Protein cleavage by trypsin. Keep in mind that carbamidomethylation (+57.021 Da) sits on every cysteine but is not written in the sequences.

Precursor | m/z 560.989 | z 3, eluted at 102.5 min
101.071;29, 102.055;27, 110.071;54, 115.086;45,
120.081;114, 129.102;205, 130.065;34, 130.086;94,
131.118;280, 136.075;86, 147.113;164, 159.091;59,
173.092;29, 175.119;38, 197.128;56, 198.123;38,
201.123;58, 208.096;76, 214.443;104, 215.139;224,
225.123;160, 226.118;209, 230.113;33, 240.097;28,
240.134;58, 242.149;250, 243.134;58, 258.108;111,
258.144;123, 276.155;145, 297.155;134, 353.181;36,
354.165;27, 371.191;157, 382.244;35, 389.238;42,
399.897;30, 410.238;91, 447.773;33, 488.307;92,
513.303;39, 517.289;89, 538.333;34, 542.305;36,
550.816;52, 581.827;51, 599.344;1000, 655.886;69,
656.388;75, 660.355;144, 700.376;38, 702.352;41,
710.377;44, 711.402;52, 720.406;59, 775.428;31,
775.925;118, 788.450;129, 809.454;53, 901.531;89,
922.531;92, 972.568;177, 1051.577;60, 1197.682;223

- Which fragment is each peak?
  147.113  y1
276.155  y2
389.238  y3
488.307  y4
660.355  y6
788.450  y7
901.531  y8
972.568  y9
550.816  y10++
1197.682  y11
599.344  y11++
655.886  y12++
720.406  y13++
242.149  b2
371.191  b3
129.102  y1-H2O
130.086  y1-NH3
258.144  y2-H2O
542.305  y10-NH3++
711.402  y13-H2O++
775.428  y14-H2O++
775.925  y14-NH3++
225.123  b2-NH3
353.181  b3-H2O
354.165  b3-NH3
198.123  int(PQ-CO)
215.139  int(EI-CO)
226.118  int(PQ)
230.113  int(QE-CO)
240.097  int(QE-H2O)
243.134  int(EI)
258.108  int(QE)
297.155  int(PQA)
410.238  int(IPQA)
538.333  int(PQALK)
101.071  Q immonium
102.055  E immonium
656.388  y12++ 13C

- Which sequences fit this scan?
  LQEIPQALKGDVIEK
Estimated confidence: confident, 99%
Alternative assignments: none found

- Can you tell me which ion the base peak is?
  The peak at m/z 599.344 comes from y11++, that is, the last 11 residues (PQALKGDVIEK), charge 2+.

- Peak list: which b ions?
  b2 and b3.

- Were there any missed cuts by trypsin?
  1 left uncut: after K9.

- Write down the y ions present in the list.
  y1, y2, y3, y4, y6, y7, y8, y9, y10, y11, y12 and y13.